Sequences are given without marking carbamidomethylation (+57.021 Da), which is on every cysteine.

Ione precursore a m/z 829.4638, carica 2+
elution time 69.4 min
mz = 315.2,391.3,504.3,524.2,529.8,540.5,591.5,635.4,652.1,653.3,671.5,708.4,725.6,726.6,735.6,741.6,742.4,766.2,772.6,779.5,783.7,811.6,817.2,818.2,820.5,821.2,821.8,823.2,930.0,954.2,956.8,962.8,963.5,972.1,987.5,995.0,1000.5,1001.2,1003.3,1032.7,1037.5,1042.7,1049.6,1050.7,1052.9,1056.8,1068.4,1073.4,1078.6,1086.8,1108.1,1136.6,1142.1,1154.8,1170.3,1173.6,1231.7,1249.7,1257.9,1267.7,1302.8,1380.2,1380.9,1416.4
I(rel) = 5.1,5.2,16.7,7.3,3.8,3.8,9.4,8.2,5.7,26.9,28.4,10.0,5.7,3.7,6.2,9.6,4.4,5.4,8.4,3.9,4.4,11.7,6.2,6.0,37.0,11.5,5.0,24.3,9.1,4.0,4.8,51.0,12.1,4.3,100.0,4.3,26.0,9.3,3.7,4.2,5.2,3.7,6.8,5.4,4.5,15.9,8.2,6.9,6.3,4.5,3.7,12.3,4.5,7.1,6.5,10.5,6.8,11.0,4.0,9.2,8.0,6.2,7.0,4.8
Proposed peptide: ELLESVPWLSLPFK
Match confidence: firm
Formula: C81H124N16O21; Monoisotopic mass: 1656.9127 Da; Measured neutral mass: 1656.913 Da
Ions assigned: 391.3 y3, 504.3 y4, 591.5 y5, 652.1 y11^2+, 653.3 b6-H2O, 671.5 b6, 708.4 y12^2+, 820.5 precursor-H2O^2+, 987.5 y8, 1049.6 b9-H2O, 1050.7 b9-H2O 13C, 1086.8 y9, 1136.6 b10-H2O, 1154.8 b10, 1173.6 y10, 1249.7 b11-H2O, 1267.7 b11, 1302.8 y11

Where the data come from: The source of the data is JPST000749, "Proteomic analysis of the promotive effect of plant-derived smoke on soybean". Sample conditions: organism: Glycine max (soybean). The proteins were cleaved with trypsin. Mass spectrometer used: LTQ Orbitrap. Fragment m/z values are accurate only to about 0.5.